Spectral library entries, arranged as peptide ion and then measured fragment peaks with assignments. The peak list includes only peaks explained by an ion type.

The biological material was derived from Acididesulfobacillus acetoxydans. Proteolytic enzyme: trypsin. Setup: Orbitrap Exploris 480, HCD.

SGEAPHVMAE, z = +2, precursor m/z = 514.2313
102.056 99 E immonium
110.072 95 H immonium
117.066 44 a2
145.061 78 b2
148.061 100 y1
219.098 53 y2
274.105 69 b3
678.322 33 b7
683.320 57 y6
754.360 36 y7
809.366 34 b8
How sure: 0.99

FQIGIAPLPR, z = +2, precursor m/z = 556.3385
101.072 1 Q immonium
120.081 63 F immonium
175.121 2 y1
214.158 2 internal QI-CO
242.153 2 internal QI
248.141 3 a2
255.147 6 y2-NH3
259.109 15 b2-NH3
272.172 5 y2
276.136 63 b2
284.200 2 internal IGI
389.221 4 b3
429.218 2 b4-NH3
446.240 3 b4
465.284 4 y4-NH3
482.311 24 y4
536.324 1 y5-NH3
553.348 30 y5
666.432 11 y6
723.455 85 y7
836.540 100 y8
947.577 8 y9-NH3
How sure: 0.99